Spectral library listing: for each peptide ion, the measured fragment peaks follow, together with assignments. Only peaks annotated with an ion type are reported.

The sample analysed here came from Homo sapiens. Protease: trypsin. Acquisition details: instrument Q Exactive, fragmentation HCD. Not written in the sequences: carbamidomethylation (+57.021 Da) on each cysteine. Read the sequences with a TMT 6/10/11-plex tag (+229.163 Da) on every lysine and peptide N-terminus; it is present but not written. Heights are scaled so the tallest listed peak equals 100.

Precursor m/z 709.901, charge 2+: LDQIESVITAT
120.066	3	y1
159.113	4	int(SV-CO)
173.092	33	y2-H2O
187.107	2	int(SV)
191.102	9	y2
197.129	12	int(IT-H2O)
215.139	10	int(IT)
230.170	20	tag ion
243.134	3	int(IE)
274.139	17	y3-H2O
296.197	7	int(VIT-H2O)
314.208	2	int(VIT)
315.258	2	a1
343.255	11	b1
458.281	34	b2
558.346	3	a3
586.340	100	b3
671.426	11	a4
699.424	62	b4
800.475	8	a5
828.467	53	b5
887.504	10	a6
897.488	96	b6-H2O
915.498	95	b6
986.570	14	a7
996.554	27	b7-H2O
1014.566	28	b7
1210.686	3	b9-H2O
Assignment confidence: 99%

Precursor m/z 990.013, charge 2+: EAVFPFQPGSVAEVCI
120.081	4	imm F
133.043	5	imm C(cam)
155.082	8	int(PG)
201.087	3	int(AE)
217.133	4	int(FP-CO)
224.103	22	int(PGS-H2O)
226.119	3	int(QP)
230.170	10	tag ion
242.113	11	int(PGS)
245.129	7	int(FP)
260.106	7	int(VC)
274.122	12	y2-H2O
292.133	28	y2
300.154	3	int(VAE)
341.181	10	int(PGSV)
359.212	16	b1
373.186	18	int(PFQ)
399.224	2	int(VAEV)
402.254	4	a2
412.219	8	int(PGSVA)
430.249	37	b2
501.323	13	a3
529.318	73	b3
541.261	11	int(PGSVAE)
648.391	11	a4
676.387	100	b4
773.440	3	b5
892.509	12	a6
920.510	17	b6
1020.570	10	a7
1048.566	52	b7
Assignment confidence: 99%

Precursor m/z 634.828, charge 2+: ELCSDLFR
120.081	40	imm F
133.043	4	imm C(cam)
158.092	13	y1-NH3
175.119	56	y1
230.170	100	tag ion
305.160	15	y2-NH3
322.187	7	y2
331.218	19	a1
359.213	33	b1
363.096	7	int(CSD)
435.271	56	y3
444.301	6	a2
472.297	16	b2
476.180	6	int(LCSD)
632.327	8	b3
637.330	3	y5
719.363	5	b4
797.360	8	y6
834.386	86	b5
910.446	20	y7
947.473	16	b6
Assignment confidence: 99%

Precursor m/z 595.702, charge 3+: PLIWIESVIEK
159.092	27	imm W
159.113	5	int(SV-CO)
187.108	1	int(SV)
215.139	4	int(IE-CO)
230.170	27	tag ion
243.134	6	int(IE)
272.176	6	int(IW-CO)
300.171	4	int(IW)
376.276	51	y1
412.312	9	a2
440.307	44	b2
487.307	10	y2-H2O
505.318	74	y2
525.396	13	a3
553.391	100	b3
618.402	65	y3
711.476	11	a4
717.472	7	y4
739.471	84	b4
804.503	12	y5
824.559	2	a5
852.555	23	b5
915.540	2	y6-H2O
933.544	6	y6
981.597	12	b6
1050.618	23	b7-H2O
1068.630	6	b7
1149.684	3	b8-H2O
Assignment confidence: 99%

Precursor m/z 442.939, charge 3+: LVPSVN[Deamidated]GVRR
157.097	6	int(GV)
157.108	8	y1-H2O
158.092	4	y1-NH3
167.081	5	int(PS-H2O)
175.119	53	y1
185.092	5	int(PS)
230.170	39	tag ion
235.645	7	y4-NH3^2+
244.158	100	y4^2+
293.159	16	y5-NH3^2+
301.672	42	y5^2+
313.197	5	int(GVR)
314.194	13	y2-NH3
315.259	19	a1
343.254	74	b1
399.187	5	int(PSVN[Deamidated])
413.261	4	y3-NH3
414.327	12	a2
428.225	8	int(N[Deamidated]GVR)
470.283	17	y4-NH3
487.310	13	y4
585.307	16	y5-NH3
598.413	10	a4
602.337	9	y5
608.396	11	b4-H2O
626.407	32	b4
684.382	3	y6-NH3
770.429	3	y7-H2O
771.415	4	y7-NH3
840.500	5	b6
867.476	4	y8-H2O
Assignment confidence: 99%

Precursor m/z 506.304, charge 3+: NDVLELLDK
230.170	33	tag ion
243.133	7	int(LE)
376.275	79	y1
459.240	96	b2
491.303	100	y2
558.308	87	b3
604.388	47	y3
643.397	8	a4
671.395	55	b4
717.466	8	y4
772.440	30	a5
800.435	94	b5
913.518	10	b6
Assignment confidence: 99%